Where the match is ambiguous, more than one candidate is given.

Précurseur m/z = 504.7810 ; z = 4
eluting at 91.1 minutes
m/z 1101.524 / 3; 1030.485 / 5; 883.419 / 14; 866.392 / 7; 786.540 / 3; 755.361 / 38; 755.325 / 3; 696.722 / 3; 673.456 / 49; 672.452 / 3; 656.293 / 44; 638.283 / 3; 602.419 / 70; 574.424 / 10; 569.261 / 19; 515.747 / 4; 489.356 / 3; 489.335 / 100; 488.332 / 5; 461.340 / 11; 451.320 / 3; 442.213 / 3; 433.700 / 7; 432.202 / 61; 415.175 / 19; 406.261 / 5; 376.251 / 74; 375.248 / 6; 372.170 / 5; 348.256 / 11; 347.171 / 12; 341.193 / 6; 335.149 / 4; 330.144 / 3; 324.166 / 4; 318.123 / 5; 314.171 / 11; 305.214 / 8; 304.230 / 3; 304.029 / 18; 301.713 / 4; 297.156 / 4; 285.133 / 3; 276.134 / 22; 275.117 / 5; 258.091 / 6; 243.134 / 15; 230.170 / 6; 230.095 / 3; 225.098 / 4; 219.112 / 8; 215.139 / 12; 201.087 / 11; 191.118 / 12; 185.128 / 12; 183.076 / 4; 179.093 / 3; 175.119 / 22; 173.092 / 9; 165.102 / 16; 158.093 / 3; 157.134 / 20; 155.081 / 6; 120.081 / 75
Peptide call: (+304.21)-ALLALEAFQVSHPC(+57.02)R
Match probability: 99%
Formula: C84[13C]7H147N23[15N]2O24S
Share of listed intensity explained: 88%
Backbone bonds with an ion: 14 of 14
Protein: Maleylacetoacetate isomerase (Gstz1, P57113)
Residues: 192-206
Peak labels:
m/z 1101.524 / 3 y9+; 1030.485 / 5 y8+; 883.419 / 14 y7+; 866.392 / 7 y7-NH3+; 786.540 / 3 b5+; 755.361 / 38 y6+; 755.325 / 3 unknown; 696.722 / 3 unknown; 673.456 / 49 b4+; 672.452 / 3 unknown; 656.293 / 44 y5+; 638.283 / 3 y5-H2O+; 602.419 / 70 b3+; 574.424 / 10 a3+; 569.261 / 19 y4+; 515.747 / 4 y8++; 489.356 / 3 unknown; 489.335 / 100 b2+; 488.332 / 5 unknown; 461.340 / 11 a2+; 451.320 / 3 unknown; 442.213 / 3 y7++; 433.700 / 7 y7-NH3++; 432.202 / 61 y3+; 415.175 / 19 y3-NH3+; 406.261 / 5 unknown; 376.251 / 74 b1+; 375.248 / 6 unknown; 372.170 / 5 unknown; 348.256 / 11 a1+; 347.171 / 12 int AFQ; 341.193 / 6 unknown; 335.149 / 4 y2+; 330.144 / 3 unknown; 324.166 / 4 int VSH; 318.123 / 5 y2-NH3+; 314.171 / 11 int ALE; 305.214 / 8 intact tag; 304.230 / 3 unknown; 304.029 / 18 unknown; 301.713 / 4 unknown; 297.156 / 4 unknown; 285.133 / 3 y4++; 276.134 / 22 int FQ; 275.117 / 5 unknown; 258.091 / 6 int PC(+57.02); 243.134 / 15 int LE; 230.170 / 6 unknown; 230.095 / 3 int PC(+57.02)-CO; 225.098 / 4 int SH; 219.112 / 8 int AF; 215.139 / 12 int LE-CO; 201.087 / 11 int EA; 191.118 / 12 int AF-CO; 185.128 / 12 int LA; 183.076 / 4 int EA-H2O; 179.093 / 3 unknown; 175.119 / 22 y1+; 173.092 / 9 int EA-CO; 165.102 / 16 unknown; 158.093 / 3 y1-NH3+; 157.134 / 20 int LA-CO; 155.081 / 6 unknown; 120.081 / 75 F immonium

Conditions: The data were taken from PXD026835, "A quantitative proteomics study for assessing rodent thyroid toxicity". Source species: Rattus norvegicus. The sample: strain: Wistar (RjHan:WI), male; material: liver; fraction: 2. enzyme=trypsin. Precursors were fragmented using HCD; instrument: Q Exactive HF.